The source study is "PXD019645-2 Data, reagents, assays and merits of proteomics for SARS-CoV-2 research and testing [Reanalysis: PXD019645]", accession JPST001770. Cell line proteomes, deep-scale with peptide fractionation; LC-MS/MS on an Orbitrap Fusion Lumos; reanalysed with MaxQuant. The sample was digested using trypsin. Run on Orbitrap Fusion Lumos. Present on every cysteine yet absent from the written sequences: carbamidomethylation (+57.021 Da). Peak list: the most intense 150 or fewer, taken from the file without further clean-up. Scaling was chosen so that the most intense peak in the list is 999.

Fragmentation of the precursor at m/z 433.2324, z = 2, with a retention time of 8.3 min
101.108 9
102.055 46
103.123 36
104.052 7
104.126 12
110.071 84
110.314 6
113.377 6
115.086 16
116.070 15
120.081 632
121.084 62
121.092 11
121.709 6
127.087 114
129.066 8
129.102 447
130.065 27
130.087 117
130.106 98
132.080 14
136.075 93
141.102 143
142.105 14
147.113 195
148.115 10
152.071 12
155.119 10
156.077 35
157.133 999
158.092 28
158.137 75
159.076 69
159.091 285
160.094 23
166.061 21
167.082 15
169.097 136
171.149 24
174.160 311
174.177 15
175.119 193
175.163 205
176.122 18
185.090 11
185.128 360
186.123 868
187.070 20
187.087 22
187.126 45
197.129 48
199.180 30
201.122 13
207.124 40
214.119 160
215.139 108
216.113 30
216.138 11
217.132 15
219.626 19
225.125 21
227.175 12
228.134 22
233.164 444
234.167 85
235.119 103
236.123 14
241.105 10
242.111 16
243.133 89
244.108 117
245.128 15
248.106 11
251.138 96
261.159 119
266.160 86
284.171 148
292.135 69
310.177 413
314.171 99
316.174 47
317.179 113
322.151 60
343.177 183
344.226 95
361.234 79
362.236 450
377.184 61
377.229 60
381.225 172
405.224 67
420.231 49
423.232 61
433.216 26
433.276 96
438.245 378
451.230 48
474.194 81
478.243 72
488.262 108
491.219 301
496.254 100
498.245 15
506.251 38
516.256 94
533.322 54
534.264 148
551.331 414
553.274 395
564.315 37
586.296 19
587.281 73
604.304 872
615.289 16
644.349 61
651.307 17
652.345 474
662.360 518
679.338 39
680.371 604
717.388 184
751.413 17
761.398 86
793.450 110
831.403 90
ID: NVVGWYK, 99%
Chemical formula: C42H60N10O10
Calculated mass: 864.4494 Da
Explained intensity: 26%
Bonds covered: 6 of 6
Precursor neutral mass: 864.450 Da
Labelled peaks:
y1	147.113
y2	310.177
y3	496.254
y4	553.274
y5	652.345
y6	751.413
b2	214.119
y1-H2O	129.102
y1-NH3	130.087
y3-H2O	478.243
a2	186.123
internal VGW	343.177
imm(K)	101.108
imm(Y)	136.075
imm(W)	159.091
y1-H2O iso1	130.106
y1 iso1	148.115
imm(W) iso1	160.094
a2 iso1	187.126